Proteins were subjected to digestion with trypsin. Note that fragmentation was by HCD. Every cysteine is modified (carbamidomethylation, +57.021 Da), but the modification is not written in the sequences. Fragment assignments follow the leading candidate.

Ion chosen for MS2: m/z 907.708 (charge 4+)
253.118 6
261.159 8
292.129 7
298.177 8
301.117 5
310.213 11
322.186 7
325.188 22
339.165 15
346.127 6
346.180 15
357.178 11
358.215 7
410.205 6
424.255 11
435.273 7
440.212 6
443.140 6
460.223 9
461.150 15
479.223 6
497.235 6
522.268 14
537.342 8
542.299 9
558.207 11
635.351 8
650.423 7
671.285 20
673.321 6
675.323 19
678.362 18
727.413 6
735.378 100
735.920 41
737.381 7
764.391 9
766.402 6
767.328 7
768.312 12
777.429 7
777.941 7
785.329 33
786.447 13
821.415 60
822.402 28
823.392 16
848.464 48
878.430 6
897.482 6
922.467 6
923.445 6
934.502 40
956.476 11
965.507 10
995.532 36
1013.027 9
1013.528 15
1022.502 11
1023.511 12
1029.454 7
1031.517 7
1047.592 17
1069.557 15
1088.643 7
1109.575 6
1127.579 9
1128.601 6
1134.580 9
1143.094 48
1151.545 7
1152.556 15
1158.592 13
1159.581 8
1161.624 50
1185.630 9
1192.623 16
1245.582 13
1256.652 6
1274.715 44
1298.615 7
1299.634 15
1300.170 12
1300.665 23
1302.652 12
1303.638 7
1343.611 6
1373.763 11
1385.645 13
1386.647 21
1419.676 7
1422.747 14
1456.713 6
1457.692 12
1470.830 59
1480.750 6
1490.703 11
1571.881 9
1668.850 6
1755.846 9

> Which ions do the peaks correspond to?
- 322.186: y2
- 325.188: PIN internal
- 339.165: NEI-H2O internal
- 346.127: b3
- 357.178: NEI internal
- 435.273: y3
- 440.212: DPIN internal
- 443.140: b4-H2O
- 460.223: PFSQ internal
- 461.150: b4
- 558.207: b5
- 671.285: b6
- 678.362: y5
- 735.378: y6
- 767.328: b7-H2O
- 768.312: b7-NH3
- 785.329: b7
- 848.464: y7
- 878.430: y15 2+
- 956.476: y16 2+
- 995.532: y8
- 1013.027: y17 2+
- 1013.528: y17 2+ 13C
- 1029.454: b9
- 1069.557: y18 2+
- 1134.580: y19-NH3 2+
- 1143.094: y19 2+
- 1158.592: y9
- 1192.623: y20 2+
- 1256.652: y21 2+
- 1300.170: y22 2+
- 1300.665: y22 2+ 13C
- 1302.652: y11
- 1343.611: b12
- 1490.703: b13
- 1755.846: y15

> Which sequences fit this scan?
{"TDEDPINPFSQVFILRPNNQGSYFIGNEIFR": "99%"}
Likely interfering peptide: MLTPVINLLGEINNFK/2 at m/z 908.51, with b3 346.180, y4 522.268, b5 542.299, y5 635.351, y6 764.391, y7 821.415, y8 934.502, y10 1161.624, y11 1274.715, y13 1470.830, y14 1571.881